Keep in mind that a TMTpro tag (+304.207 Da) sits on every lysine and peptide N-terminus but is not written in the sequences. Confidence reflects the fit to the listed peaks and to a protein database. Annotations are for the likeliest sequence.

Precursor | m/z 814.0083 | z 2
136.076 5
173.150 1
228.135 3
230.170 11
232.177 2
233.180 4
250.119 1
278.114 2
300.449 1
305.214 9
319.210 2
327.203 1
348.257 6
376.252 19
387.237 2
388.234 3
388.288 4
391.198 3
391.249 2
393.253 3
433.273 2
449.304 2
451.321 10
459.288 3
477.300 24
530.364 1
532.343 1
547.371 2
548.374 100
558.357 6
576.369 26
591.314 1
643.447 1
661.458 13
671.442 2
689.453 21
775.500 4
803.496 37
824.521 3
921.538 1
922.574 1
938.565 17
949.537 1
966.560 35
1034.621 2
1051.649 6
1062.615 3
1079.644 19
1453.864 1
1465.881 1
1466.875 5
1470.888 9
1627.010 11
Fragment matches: 451.32 = y1 +K, 548.37 = y2 +P, 661.46 = y3 +L, 824.52 = y4 +Y, 938.57 = y5 +N, 1051.65 = y6 +L, 376.25 = b1 +A, 477.30 = b2 +T, 576.37 = b3 +V, 689.45 = b4 +L, 803.50 = b5 +N, 966.56 = b6 +Y, 1079.64 = b7 +L, 530.36 = y2-H2O, 643.45 = y3-H2O, 921.54 = y5-NH3, 1034.62 = y6-NH3, 459.29 = b2-H2O, 558.36 = b3-H2O, 671.44 = b4-H2O, 949.54 = b6-NH3, 1062.62 = b7-NH3, 348.26 = a1, 449.30 = a2, 775.50 = a5, 1627.01 = p, 228.14 = LN internal, 250.12 = NY-CO internal, 278.11 = NY internal, 327.20 = VLN internal, 391.20 = LNY internal, 136.08 = imm(Y), 305.21 = cleaved tag
Candidates, best first: {"ATVLNYLPK": "99%"}
Precursor error: +1.2 ppm | Cleavages seen: 8 of 8 | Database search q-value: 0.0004 | Precursor neutral mass: 1626.002 Da

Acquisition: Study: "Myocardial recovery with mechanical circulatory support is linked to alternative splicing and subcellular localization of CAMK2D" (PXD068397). The sample was sourced from Homo sapiens. The proteins underwent trypsin digestion. Measured on Q Exactive HF-X. Where isotope peaks gave a fragment's charge, it was converted to its singly charged m/z.